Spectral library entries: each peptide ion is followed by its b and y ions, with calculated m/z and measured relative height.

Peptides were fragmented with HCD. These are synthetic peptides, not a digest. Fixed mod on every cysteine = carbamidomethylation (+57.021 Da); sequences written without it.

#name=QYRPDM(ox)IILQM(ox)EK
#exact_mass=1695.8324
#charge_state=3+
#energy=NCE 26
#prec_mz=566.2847
                    m/z  relative abundance (%)                     ion
                 147.11                      28                     y_1
                 332.67                       6                  y_5^2+
                 389.21                       4                  y_6^2+
                 404.18                      21                  b_6^2+
                 423.19                      13                     y_3
                 460.72                      21                  b_7^2+
                 517.26                       6                  b_8^2+
                 545.28                      15                     b_4
                 551.25                      28                     y_4
                 660.31                       4                     b_5
                 664.33                     100                     y_5
                 703.36                      13                 y_11^2+
                 777.42                      45                     y_6
                 784.89                       4                 y_12^2+
                 807.35                      21                     b_6
                 890.50                      15                     y_7
                 920.43                      30                     b_7

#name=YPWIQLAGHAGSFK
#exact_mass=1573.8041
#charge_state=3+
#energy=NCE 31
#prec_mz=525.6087
                    m/z  relative abundance (%)                     ion
                 147.11                      32                     y_1
                 261.12                      14                     b_2
                 294.18                       7                     y_2
                 323.67                      10                  y_6^2+
                 352.18                       4                  y_7^2+
                 381.21                       3                     y_3
                 387.70                       4                  y_8^2+
                 438.23                      14                     y_4
                 444.24                       9                  y_9^2+
                 447.20                       4                     b_3
                 508.27                      13                 y_10^2+
                 509.27                      29                     y_5
                 560.29                       7                     b_4
                 564.81                      36                 y_11^2+
                 569.30                       3                 b_10^2+
                 646.33                       9                     y_6
                 657.85                      33                 y_12^2+
                 688.35                      17                     b_5
                 703.35                      30                     y_7
                 706.38                     100                 y_13^2+
                 774.39                      32                     y_8
                 801.43                       4                     b_6
                 872.47                      12                     b_7
                 887.47                      29                     y_9
                 929.49                      16                     b_8
                1015.53                      20                    y_10
                1066.55                       3                     b_9
                1128.62                       3                    y_11

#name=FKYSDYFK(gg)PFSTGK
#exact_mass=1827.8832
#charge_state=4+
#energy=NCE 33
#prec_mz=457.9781
                    m/z  relative abundance (%)                     ion
                 147.11                      18                     y_1
                 196.61                       2                  y_4^2+
                 204.13                      41                     y_2
                 276.17                      21                     b_2
                 305.18                      33                     y_3
                 318.67                      26                  y_6^2+
                 321.15                       7                  b_5^2+
                 392.21                      66                     y_4
                 439.23                      10                     b_3
                 439.74                      10                  y_7^2+
                 476.22                       5                  b_7^2+
                 513.27                       8                  y_8^2+
                 526.27                       7                     b_4
                 539.28                      33                     y_5
                 597.28                       2                  b_8^2+
                 636.34                     100                     y_6
                 641.29                      34                     b_5
                 804.36                      25                     b_6
                 878.47                       4                     y_7
                 951.42                      10                     b_7

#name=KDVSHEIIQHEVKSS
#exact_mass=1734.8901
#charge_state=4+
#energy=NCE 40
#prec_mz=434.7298
                    m/z  relative abundance (%)                     ion
                 106.05                     100                     y_1
                 193.08                      33                     y_2
                 244.13                      12                     b_2
                 284.15                      12                  b_5^2+
                 321.18                      42                     y_3
                 343.20                       4                     b_3
                 343.68                      12                  y_6^2+
                 348.67                      29                  b_6^2+
                 405.21                      17                  b_7^2+
                 420.25                      17                     y_4
                 430.23                      12                     b_4
                 436.23                       4                 y_11^3+
                 461.75                       4                  b_8^2+
                 465.24                       4                 y_12^3+
                 549.29                      17                     y_5
                 567.29                      17                     b_5
                 585.31                       8                 y_10^2+
                 686.35                      21                     y_6
                 696.33                      17                     b_6
                 697.36                       8                 y_12^2+
                 708.37                      12                 b_12^2+
                 809.42                      12                     b_7

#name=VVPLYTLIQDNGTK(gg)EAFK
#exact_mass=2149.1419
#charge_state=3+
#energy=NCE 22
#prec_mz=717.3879
                    m/z  relative abundance (%)                     ion
                 199.14                      23                     b_2
                 626.30                       3                 y_10^2+
                 682.84                       5                 y_11^2+
                 739.39                       3                 y_12^2+
                 789.91                       8                 y_13^2+
                 871.44                      21                 y_14^2+
                 894.47                       3                     y_7
                 927.98                       5                 y_15^2+
                 928.99                      18                 b_16^2+
                 976.51                     100                 y_16^2+
                1123.54                       3                     y_9
                1251.60                       3                    y_10

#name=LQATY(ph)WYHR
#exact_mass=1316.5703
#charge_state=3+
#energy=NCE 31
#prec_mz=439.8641
                    m/z  relative abundance (%)                     ion
                 156.59                       1                  y_2^2+
                 175.12                      65                     y_1
                 238.12                       2                  y_3^2+
                 242.15                      24                     b_2
                 312.18                      66                     y_2
                 313.19                       6                     b_3
                 331.16                       5                  y_4^2+
                 452.68                      38                  y_5^2+
                 475.24                      81                     y_3
                 503.20                      62                  y_6^2+
                 538.72                      28                  y_7^2+
                 661.32                     100                     y_4
                 904.35                      58                     y_5
                1005.40                      26                     y_6
                1006.41                       7                     b_7
                1076.43                       5                     y_7

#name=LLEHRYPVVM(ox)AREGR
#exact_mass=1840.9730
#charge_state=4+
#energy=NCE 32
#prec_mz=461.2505
                    m/z  relative abundance (%)                     ion
                 175.12                       2                     y_1
                 227.18                      10                     b_2
                 232.14                       9                     y_2
                 294.66                       3                  y_5^2+
                 325.19                       3                  b_5^2+
                 344.19                       3                  y_9^3+
                 361.18                       2                     y_3
                 406.72                       3                  b_6^2+
                 417.72                       5                  y_7^2+
                 450.58                       7                 y_11^3+
                 455.25                       1                  b_7^2+
                 467.25                       4                  y_8^2+
                 496.26                      59                 y_12^3+
                 504.78                       2                  b_8^2+
                 515.78                      14                  y_9^2+
                 539.28                      99                 y_13^3+
                 556.63                       4                 b_14^3+
                 576.97                     100                 y_14^3+
                 597.31                       7                 y_10^2+
                 649.38                       2                     b_5

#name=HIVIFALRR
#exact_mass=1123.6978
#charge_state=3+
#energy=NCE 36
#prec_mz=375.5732
                    m/z  relative abundance (%)                     ion
                 175.12                     100                     y_1
                 251.15                      23                     b_2
                 331.71                      18                  y_5^2+
                 350.22                      16                     b_3
                 388.25                      31                  y_6^2+
                 437.78                      36                  y_7^2+
                 444.30                       5                     y_3
                 463.30                       5                     b_4
                 494.33                      19                  y_8^2+
                 515.34                       5                     y_4
                 662.41                      27                     y_5
                 775.49                      14                     y_6

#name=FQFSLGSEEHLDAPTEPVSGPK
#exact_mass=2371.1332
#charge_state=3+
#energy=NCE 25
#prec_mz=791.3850
                    m/z  relative abundance (%)                     ion
                 276.13                      65                     b_2
                 301.19                       1                     y_3
                 388.22                       2                     y_4
                 423.20                       9                     b_3
                 456.25                       6                  y_9^2+
                 510.23                       3                     b_4
                 584.34                       6                     y_6
                 623.32                       3                     b_5
                 674.35                       3                 y_13^2+
                 695.82                       1                 b_12^2+
                 713.38                       1                     y_7
                 731.34                       2                 b_13^2+
                 738.87                       2                 y_14^2+
                 803.39                       2                 y_15^2+
                 814.43                       1                     y_8
                 846.91                       6                 y_16^2+
                 875.42                      38                 y_17^2+
                 911.48                      13                     y_9
                 931.96                      14                 y_18^2+
                 975.48                      35                 y_19^2+
                 982.52                       6                    y_10
                1049.01                     100                 y_20^2+
                1097.55                       7                    y_11
                1113.04                       1                 y_21^2+
                1210.63                       3                    y_12